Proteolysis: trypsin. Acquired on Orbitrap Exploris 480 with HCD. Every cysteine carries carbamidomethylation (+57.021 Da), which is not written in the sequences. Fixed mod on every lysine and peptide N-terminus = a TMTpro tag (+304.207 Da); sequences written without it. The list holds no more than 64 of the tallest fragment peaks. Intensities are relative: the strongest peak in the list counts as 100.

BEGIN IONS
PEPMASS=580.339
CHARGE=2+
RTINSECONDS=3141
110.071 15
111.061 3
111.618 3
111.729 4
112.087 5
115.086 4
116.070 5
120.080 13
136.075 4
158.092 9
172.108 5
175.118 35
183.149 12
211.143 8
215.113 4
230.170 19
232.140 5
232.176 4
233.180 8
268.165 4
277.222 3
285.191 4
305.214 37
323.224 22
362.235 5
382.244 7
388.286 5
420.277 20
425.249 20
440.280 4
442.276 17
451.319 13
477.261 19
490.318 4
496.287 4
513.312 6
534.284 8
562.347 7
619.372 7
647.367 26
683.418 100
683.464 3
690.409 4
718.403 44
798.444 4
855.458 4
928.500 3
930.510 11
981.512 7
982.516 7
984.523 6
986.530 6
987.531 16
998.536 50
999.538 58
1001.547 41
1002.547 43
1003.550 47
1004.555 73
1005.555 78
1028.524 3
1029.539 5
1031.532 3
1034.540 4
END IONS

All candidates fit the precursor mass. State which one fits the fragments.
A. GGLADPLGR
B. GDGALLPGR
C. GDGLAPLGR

GDGLAPLGR, candidate C. b and y ions matched: 6 for A, 9 for B and 11 for C.

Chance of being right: 0.99
Fragment ions: 175.118 [y1]; 232.140 [y2]; 442.276 [y4]; 513.312 [y5]; 683.418 [y7]; 798.444 [y8]; 362.235 [b1]; 477.261 [b2]; 534.284 [b3]; 647.367 [b4]; 718.403 [b5]; 158.092 [y1-NH3]; 215.113 [y2-NH3]; 425.249 [y4-NH3]; 496.287 [y5-NH3]; 619.372 [a4]; 690.409 [a5]; 268.165 [internal-PLG]; 112.087 [immonium R-NH3]; 305.214 [tag ion]